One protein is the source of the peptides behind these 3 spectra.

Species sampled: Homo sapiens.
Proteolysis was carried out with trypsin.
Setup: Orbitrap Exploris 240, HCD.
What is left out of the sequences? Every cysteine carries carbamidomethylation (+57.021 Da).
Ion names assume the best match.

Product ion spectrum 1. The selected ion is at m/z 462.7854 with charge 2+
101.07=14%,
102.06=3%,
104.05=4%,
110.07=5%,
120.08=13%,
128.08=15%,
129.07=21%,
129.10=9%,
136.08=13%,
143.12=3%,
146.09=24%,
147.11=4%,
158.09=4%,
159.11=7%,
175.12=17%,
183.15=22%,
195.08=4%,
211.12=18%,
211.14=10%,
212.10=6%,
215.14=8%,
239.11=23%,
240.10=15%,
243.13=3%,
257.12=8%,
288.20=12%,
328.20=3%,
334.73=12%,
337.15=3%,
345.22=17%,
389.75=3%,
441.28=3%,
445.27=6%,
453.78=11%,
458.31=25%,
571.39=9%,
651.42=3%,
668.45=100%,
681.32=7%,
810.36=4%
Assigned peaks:
  175.12 y1 +R
  288.20 y2 +I
  345.22 y3 +G
  458.31 y4 +I
  571.39 y5 +I
  668.45 y6 +P
  334.73 y6^2
  257.12 b2 +QQ
  158.09 y1-17
  328.20 y3-17
  441.28 y4-17
  651.42 y6-17
  239.11 b2-18
  240.10 b2-17
  337.15 b3-17
  101.07 a1
  453.78 prec-18^2
  183.15 PI-28 internal
  211.14 PI internal
Candidates:
  QQPIIGIR (0.99)

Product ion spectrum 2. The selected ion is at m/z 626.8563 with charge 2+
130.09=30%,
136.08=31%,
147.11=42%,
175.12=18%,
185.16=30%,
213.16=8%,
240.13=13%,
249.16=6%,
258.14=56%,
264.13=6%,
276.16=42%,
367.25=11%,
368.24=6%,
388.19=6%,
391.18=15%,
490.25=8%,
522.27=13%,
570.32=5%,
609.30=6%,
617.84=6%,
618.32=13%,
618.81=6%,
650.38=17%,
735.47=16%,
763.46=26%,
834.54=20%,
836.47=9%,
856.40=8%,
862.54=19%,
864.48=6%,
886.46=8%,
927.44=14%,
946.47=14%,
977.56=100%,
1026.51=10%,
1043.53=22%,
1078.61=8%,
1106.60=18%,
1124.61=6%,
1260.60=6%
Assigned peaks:
  147.11 y1 +K
  276.16 y2 +E
  391.18 y3 +D
  490.25 y4 +V
  886.46 y7 +PWI
  570.32 y9^2 +PR
  367.25 b3 +LPR
  650.38 b5 +PW
  763.46 b6 +I
  862.54 b7 +V
  977.56 b8 +D
  1106.60 b9 +E
  130.09 y1-17
  258.14 y2-18
  735.47 a6
  834.54 a7
  1078.61 a9
  185.16 IV-28 internal
  213.16 IV internal
Candidates:
  LPRPWIVDEK (0.99)

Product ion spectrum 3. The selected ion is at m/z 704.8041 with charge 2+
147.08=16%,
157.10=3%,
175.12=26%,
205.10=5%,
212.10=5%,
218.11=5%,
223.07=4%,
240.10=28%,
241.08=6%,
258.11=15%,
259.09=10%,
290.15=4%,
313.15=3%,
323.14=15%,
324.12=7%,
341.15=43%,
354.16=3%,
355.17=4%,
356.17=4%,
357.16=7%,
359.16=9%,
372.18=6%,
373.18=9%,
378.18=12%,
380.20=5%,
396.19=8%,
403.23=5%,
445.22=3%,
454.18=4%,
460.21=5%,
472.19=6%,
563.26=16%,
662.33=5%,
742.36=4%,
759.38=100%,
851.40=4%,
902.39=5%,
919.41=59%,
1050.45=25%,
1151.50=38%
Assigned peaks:
  175.12 y1 +R
  290.15 y2 +D
  403.23 y3 +L
  563.26 y4 +C
  662.33 y5 +V
  759.38 y6 +P
  380.20 y6^2
  919.41 y7 +C
  460.21 y7^2
  1050.45 y8 +M
  1151.50 y9 +T
  258.11 b2 +EQ
  359.16 b3 +T
  742.36 y6-17
  902.39 y7-17
  240.10 b2-18
  241.08 b2-17
  341.15 b3-18
  472.19 b4-18
  357.16 CPV internal
Candidates:
  EQTMCPVCLDR (0.99)

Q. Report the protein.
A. E3 ubiquitin-protein ligase MIB1 (MIB1, Q86YT6).

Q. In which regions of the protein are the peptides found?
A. QQPIIGIR (90-97), LPRPWIVDEK (619-628), EQTMCPVCLDR (959-969).

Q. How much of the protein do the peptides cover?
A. 29 out of 1006 residues (3%).